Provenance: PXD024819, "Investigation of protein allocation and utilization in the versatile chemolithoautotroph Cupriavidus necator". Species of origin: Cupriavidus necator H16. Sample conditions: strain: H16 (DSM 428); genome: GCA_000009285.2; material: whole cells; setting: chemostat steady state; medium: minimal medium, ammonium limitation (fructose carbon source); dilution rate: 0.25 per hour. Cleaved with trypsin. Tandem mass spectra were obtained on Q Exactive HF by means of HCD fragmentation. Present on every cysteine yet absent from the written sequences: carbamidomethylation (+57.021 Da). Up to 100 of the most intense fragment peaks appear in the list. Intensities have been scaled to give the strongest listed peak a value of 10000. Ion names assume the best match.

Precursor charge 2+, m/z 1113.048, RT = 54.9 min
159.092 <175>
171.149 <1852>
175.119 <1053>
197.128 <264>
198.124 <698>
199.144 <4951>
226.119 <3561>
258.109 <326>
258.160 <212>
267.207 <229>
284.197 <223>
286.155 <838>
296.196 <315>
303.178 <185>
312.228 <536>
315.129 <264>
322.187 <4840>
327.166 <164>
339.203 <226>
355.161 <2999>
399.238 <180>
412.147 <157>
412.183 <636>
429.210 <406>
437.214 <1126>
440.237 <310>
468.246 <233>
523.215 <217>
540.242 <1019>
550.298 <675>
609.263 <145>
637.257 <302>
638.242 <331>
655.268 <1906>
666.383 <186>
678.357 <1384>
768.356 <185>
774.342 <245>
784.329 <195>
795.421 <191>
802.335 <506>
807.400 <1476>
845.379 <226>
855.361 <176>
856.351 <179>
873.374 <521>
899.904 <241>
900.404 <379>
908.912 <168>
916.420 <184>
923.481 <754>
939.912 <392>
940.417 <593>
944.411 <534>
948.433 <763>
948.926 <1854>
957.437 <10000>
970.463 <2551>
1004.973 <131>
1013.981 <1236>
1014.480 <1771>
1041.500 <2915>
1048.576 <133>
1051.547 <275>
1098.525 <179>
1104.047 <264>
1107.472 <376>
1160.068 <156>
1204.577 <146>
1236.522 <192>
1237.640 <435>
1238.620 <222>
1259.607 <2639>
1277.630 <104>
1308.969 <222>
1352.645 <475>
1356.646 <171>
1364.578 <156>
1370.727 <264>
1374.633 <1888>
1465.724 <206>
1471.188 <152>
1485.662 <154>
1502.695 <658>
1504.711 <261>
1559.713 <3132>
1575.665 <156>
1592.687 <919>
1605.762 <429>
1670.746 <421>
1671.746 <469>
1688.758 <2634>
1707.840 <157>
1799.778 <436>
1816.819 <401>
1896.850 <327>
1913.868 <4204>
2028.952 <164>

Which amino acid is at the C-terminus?
Arginine, R.

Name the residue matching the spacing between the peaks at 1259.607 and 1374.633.
Difference 115.026, in line with aspartate (D) (residue mass 115.027).

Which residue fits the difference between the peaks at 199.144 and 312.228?
A difference of 113.084 is observed; it matches leucine or isoleucine (L/I), residue mass 113.084.

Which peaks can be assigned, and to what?
175.119: y1 +R
322.187: y2 +F
437.214: y3 +D
550.298: y4 +L
678.357: y5 +Q
807.400: y6 +E
970.463: y7 +Y
1041.500: y8 +A
1259.607: y10 +FA
1374.633: y11 +D
1502.695: y12 +Q
1559.713: y13 +G
1688.758: y14 +E
1816.819: y15 +Q
908.912: y15^2
1913.868: y16 +P
957.437: y16^2
1013.981: y17^2 +I
199.144: b2 +VV
312.228: b3 +I
666.383: b6 +PQE
1485.662: y12-17
1670.746: y14-18
1799.778: y15-17
899.904: y15-18^2
900.404: y15-17^2
1896.850: y16-17
948.433: y16-18^2
948.926: y16-17^2
1004.973: y17-18^2
171.149: a2
1104.047: prec-18^2
198.124: int PQ-28
226.119: int PQ
258.109: int QE
315.129: int QEG
339.203: int IPQ
355.161: int PQE
412.183: int PQEG
468.246: int IPQE
540.242: int PQEGQ
655.268: int PQEGQD
1014.480: y17^2+i
1671.746: y14-18+i

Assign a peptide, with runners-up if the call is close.
VVIPQEGQDFAAYEQLDFR (very high, 99%)